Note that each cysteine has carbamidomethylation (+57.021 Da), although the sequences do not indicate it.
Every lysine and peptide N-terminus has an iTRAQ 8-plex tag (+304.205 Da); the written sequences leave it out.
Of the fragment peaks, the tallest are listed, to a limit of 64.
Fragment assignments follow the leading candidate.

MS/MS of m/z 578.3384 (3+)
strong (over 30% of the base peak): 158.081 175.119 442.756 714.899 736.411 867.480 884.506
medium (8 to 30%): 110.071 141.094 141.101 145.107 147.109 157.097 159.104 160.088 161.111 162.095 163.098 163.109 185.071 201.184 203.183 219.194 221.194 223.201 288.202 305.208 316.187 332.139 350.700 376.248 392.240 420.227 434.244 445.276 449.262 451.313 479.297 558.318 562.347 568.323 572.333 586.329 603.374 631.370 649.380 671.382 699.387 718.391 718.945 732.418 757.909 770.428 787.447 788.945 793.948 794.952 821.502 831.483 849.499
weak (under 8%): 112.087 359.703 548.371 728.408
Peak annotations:
y1 +R: 175.12
y7: 787.45
y8 +P: 884.51
y8^2+: 442.76
y11^2+ +SSL: 586.33
y13^2+ +GL: 671.38
b1 +S: 392.24
b2 +G: 449.26
b3 +L: 562.35
b4 +S: 649.38
b5 +S: 736.41
b6 +L: 849.50
y6-NH3: 699.39
y7-NH3: 770.43
y8-NH3: 867.48
y8-NH3^2+: 434.24
b4-H2O: 631.37
b5-H2O: 718.39
b6-H2O: 831.48
a6: 821.50
prec-H2O^3+: 572.33
imm R-NH3: 112.09
Assignment: SGLSSLPANAVTRR
Probability correct: 99%
Alternative assignments: nothing close
Error: +2.0 ppm; Explained intensity: 39%; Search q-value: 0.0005; Source protein: Uncharacterized protein (PHATRDRAFT_33888, B7FU55); Position in protein: 683-696; Neutral mass: 1731.993 Da

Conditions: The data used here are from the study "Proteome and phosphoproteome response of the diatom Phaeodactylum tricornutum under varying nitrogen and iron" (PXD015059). Biological source: Phaeodactylum tricornutum. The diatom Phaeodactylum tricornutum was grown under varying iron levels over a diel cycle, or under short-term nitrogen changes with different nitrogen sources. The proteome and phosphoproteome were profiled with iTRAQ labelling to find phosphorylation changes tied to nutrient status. Trypsin digestion, iTRAQ 8-plex labelling, fractionation, IMAC phosphopeptide enrichment for phospho runs, LC-MS/MS on LTQ Orbitrap Velos or Velos Pro. Conditions of this sample: material: cells. Proteins were subjected to digestion with trypsin. MS used: LTQ Orbitrap Velos.